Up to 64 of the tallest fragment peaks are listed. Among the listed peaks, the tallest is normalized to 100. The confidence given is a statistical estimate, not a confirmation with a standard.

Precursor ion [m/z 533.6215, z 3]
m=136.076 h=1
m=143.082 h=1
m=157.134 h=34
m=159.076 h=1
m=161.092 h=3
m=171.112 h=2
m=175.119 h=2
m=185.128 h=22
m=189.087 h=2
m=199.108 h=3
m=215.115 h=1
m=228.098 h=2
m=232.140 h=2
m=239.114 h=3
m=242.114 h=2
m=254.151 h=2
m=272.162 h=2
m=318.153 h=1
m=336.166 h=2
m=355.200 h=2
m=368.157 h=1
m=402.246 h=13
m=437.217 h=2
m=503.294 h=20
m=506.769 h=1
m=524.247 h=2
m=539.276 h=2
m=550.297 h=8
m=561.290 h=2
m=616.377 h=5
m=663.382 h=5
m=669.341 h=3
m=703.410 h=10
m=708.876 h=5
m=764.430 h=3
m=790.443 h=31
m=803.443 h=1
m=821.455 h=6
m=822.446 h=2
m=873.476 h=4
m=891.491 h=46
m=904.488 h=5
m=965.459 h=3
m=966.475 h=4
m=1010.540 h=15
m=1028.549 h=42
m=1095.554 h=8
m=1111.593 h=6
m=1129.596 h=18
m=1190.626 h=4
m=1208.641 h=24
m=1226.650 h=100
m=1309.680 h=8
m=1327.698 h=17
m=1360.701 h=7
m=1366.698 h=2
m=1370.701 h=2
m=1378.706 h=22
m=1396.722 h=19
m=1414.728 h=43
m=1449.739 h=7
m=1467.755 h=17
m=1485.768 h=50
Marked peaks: 175.12 is y1 +R, 232.14 is y2 +G, 402.25 is y4 +GL, 503.29 is y5 +T, 616.38 is y6 +I, 703.41 is y7 +S, 790.44 is y8 +S, 891.49 is y9 +T, 1028.55 is y10 +H, 1129.60 is y11 +T, 1226.65 is y12 +P, 1327.70 is y13 +T, 1414.73 is y14 +S, 1485.77 is y15 +A, 185.13 is b2 +LA, 272.16 is b3 +S, 215.12 is y2-NH3, 873.48 is y9-H2O, 1010.54 is y10-H2O, 1111.59 is y11-H2O, 1208.64 is y12-H2O, 1309.68 is y13-H2O, 1396.72 is y14-H2O, 1467.76 is y15-H2O, 254.15 is b3-H2O, 355.20 is b4-H2O, 157.13 is a2, 159.08 is internal AS, 161.09 is internal ST-CO, 171.11 is internal GL, 189.09 is internal ST, 199.11 is internal TP, 239.11 is internal TH, 336.17 is internal PTH, 437.22 is internal TPTH, 524.25 is internal PTHTS
Ranked matches:
- LASTPTHTSSITGLGR: 0.99
Modified residues: none
Formula: C67H115N21O24
Calculated monoisotopic mass: 1597.8424 Da
Precursor mass error: +0.2 ppm
Share of listed intensity explained: 84%
Bond coverage: 14 of 15
Order not shown by the fragments: G13-L14

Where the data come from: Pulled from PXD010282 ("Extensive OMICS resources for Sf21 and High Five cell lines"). The study's record names Spodoptera frugiperda and Trichoplusia ni. Sample details: strain: High Five; material: cells; extract: tryptic peptides, high pH reversed-phase prefractionated; method: MaxQuant Andromeda peak list, HCD FTMS. Digestion of the proteins employed trypsin. Fragment m/z values are singly charged equivalents where a charge could be assigned, and as recorded otherwise.